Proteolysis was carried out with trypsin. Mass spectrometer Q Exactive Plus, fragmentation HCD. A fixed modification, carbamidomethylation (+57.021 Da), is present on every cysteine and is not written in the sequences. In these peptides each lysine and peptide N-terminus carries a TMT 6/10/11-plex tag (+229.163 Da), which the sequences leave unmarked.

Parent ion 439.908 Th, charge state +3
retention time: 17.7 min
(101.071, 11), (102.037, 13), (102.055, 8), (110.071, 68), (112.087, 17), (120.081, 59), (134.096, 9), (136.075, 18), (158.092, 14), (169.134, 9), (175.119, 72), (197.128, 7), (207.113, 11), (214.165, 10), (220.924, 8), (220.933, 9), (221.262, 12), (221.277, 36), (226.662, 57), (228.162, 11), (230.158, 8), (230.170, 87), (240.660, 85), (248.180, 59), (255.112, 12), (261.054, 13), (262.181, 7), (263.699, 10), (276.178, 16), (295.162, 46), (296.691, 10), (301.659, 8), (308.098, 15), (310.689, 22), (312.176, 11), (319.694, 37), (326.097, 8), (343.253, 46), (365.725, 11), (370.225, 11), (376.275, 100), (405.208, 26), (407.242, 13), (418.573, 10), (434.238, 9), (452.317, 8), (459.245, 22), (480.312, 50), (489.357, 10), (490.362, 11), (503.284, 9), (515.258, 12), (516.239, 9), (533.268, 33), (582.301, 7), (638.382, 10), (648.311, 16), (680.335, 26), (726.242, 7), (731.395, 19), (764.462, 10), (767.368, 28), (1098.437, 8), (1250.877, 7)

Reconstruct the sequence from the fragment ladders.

With m/z 439.908 and charge 3+, the precursor has a neutral mass of 1316.702 Da.

Start at 19.018 (water plus a proton) and follow the y series from the C-terminus:
y1 175.119: +156.101 = R
y3 405.208: +230.089 = a gap (could be E + T, or M + V, in either order)
y4 533.268: +128.060 = Q
y5 680.335: +147.067 = F
y6 767.368: +87.033 = S
Remaining mass between the last y ion and MH+: 550.34 = a gap, not read here

Reading the b ions from the N-terminus, with a proton (1.007) as the start:
b1 343.253: +342.246 = L/I with the terminal +229.16
b2 480.312: +137.059 = H
b4 638.382: +158.070 = a gap (could be A + S, or G + T, in either order)

Across the two ladders, b 480.312 to the complement of y 767.368: 71.04 = A

These steps get as far as LHASFQ<230.089>R, leaving the gaps open. L is written for L/I.

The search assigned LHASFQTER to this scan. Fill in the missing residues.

230.089 = TE (calculated 230.090)
The peptide's calculated mass is 1316.704 Da.

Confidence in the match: secure, 99%
Marked peaks: immonium Q = 101.07, immonium E = 102.06, immonium H = 110.07, immonium R-NH3 = 112.09, immonium F = 120.08, y1-NH3 = 158.09, y1 = 175.12, cleaved tag = 230.17, b2²⁺ = 240.66, b3²⁺ = 276.18, b4-H2O²⁺ = 310.69, b4²⁺ = 319.69, b1 = 343.25, y3 = 405.21, a2 = 452.32, b2 = 480.31, y4-H2O = 515.26, y4-NH3 = 516.24, y4 = 533.27, b4 = 638.38, y5 = 680.34, y6 = 767.37